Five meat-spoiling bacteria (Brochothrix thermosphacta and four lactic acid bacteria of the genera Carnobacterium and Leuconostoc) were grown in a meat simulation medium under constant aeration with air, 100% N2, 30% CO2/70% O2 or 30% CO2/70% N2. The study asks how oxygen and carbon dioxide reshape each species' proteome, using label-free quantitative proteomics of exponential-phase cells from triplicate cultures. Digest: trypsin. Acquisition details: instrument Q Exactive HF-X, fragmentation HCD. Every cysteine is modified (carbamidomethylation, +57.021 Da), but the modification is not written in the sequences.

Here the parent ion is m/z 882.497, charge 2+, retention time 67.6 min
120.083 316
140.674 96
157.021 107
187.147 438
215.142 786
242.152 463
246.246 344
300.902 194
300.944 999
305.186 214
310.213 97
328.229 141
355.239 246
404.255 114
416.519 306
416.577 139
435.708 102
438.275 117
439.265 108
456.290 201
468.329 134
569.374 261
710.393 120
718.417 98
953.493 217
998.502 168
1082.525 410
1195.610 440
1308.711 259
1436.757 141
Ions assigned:
| m/z | ion |
|---|---|
| 305.186 | y3 +ASK |
| 404.255 | y4 +V |
| 953.493 | y8 |
| 1082.525 | y9 +E |
| 1195.610 | y10 +I |
| 1308.711 | y11 +L |
| 1436.757 | y12 +Q |
| 215.142 | b2 +TL |
| 328.229 | b3 +I |
| 456.290 | b4 +Q |
| 569.374 | b5 +L |
| 310.213 | b3-H2O |
| 438.275 | b4-H2O |
| 439.265 | b4-NH3 |
| 187.147 | a2 |
| 242.152 | int(IQ) |
| 355.239 | int(LIQ) |
| 120.083 | imm(F) |
Likeliest peptide: TLIQLIELCEFVASK (confidence 0.99)
Molecular formula: C80H134N18O24S; Calculated mass: 1762.9539 Da; Intensity explained: 64%; Bonds covered: 8 of 14; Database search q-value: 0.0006; Source protein: Fructose-1,6-bisphosphatase class 3 (fbp, A0AAW9K4C8); Location: 114-128; Taxon: Carnobacterium maltaromaticum; Stretches of unproven order: T1-L2, L8-F11, A13-K15